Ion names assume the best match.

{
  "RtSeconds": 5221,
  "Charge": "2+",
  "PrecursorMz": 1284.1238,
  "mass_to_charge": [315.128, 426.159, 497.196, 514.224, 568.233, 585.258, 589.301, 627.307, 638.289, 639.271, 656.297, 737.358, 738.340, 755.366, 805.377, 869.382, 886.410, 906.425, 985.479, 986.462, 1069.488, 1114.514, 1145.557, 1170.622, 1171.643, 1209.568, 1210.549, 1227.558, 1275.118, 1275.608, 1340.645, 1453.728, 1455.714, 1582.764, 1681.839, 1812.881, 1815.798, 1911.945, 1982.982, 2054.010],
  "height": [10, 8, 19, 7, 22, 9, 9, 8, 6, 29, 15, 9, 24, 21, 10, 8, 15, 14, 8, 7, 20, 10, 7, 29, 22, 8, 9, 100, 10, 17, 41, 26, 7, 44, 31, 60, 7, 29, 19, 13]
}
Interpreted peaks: 315.128 b3 | 426.159 b4-17 | 497.196 b5-17 | 514.224 b5 | 568.233 b6-17 | 585.258 b6 | 589.301 y6 | 638.289 b7-18 | 639.271 b7-17 | 656.297 b7 | 737.358 b8-18 | 738.340 b8-17 | 755.366 b8 | 805.377 y8 | 869.382 b9-17 | 886.410 b9 | 906.425 y9 | 985.479 b10 | 1069.488 y10 | 1114.514 b11 | 1227.558 y12 | 1275.118 parent-18^2+ | 1275.608 parent-17^2+ | 1340.645 y13 | 1453.728 y14 | 1582.764 y15 | 1681.839 y16 | 1812.881 y17 | 1911.945 y18 | 1982.982 y19 | 2054.010 y20
Best hit: QGEQAAAVMVELLGTYTSENASAAR (almost certain, 99%)
Molecular formula: C107H175N31O40S
Calculated mass: 2566.2333 Da
Error: -0.1 ppm
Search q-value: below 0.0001
Source protein: Eukaryotic translation initiation factor 3 subunit M (100114669, A0A7M7LIV1)
Observed mass: 2566.233 Da

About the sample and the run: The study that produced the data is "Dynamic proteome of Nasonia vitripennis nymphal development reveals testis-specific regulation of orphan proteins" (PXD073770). Species of origin: Nasonia vitripennis. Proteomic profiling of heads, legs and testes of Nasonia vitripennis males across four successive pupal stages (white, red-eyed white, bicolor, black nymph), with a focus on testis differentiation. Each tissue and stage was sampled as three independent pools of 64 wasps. Proteolysis: trypsin. Instrument used: Q Exactive HF.